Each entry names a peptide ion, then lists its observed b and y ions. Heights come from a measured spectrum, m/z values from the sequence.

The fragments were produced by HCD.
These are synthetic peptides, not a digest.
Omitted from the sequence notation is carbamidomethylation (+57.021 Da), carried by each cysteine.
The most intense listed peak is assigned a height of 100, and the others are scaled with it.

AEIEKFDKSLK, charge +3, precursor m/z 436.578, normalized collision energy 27
147.1128	6	y1
201.0870	28	b2
260.1969	2	y2
314.1711	1	b3
347.2289	4	y3
369.2133	1	y6 2+
433.2607	16	y7 2+
475.3239	6	y4
497.7820	23	y8 2+
554.3240	100	y9 2+
590.3508	6	y5
618.8453	32	y10 2+
737.4192	13	y6
865.5142	10	y7
994.5568	4	y8

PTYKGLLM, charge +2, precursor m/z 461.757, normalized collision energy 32
150.0583	100	y1
199.1077	41	b2
263.1424	34	y2
330.6894	10	b6 2+
362.1711	7	b3
387.2314	8	b7 2+
490.2660	32	b4
547.2875	24	b5
561.3429	30	y5
660.3715	52	b6
724.4062	28	y6
773.4556	23	b7
825.4539	41	y7

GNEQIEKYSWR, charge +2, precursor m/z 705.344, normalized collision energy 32
172.0717	31	b2
175.1190	18	y1
301.1143	31	b3
361.1983	10	y2
429.1729	24	b4
448.2303	37	y3
491.2613	4	y7 2+
542.2569	8	b5
555.2905	16	y8 2+
611.2936	69	y4
619.8118	20	y9 2+
671.2995	4	b6
676.8333	8	y10 2+
739.3886	55	y5
868.4312	100	y6
962.4578	8	b8
981.5153	69	y7
1109.5739	20	y8
1238.6165	6	y9

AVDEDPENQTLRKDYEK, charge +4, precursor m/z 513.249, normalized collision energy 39
147.1128	41	y1
171.1128	44	b2
276.1554	14	y2
286.1397	14	b3
415.1823	3	b4
439.2187	33	y3
476.2665	3	y7 2+
507.5950	16	y12 3+
526.7904	16	y8 2+
530.2093	10	b5
554.2457	10	y4
590.8196	9	y9 2+
627.2620	3	b6
647.8411	42	y10 2+
682.3406	8	y5
712.3624	27	y11 2+
760.8888	100	y12 2+
818.4023	9	y13 2+
838.4418	9	y6
951.5258	9	y7
1052.5735	19	y8
1180.6321	8	y9
1294.6750	15	y10
1423.7175	4	y11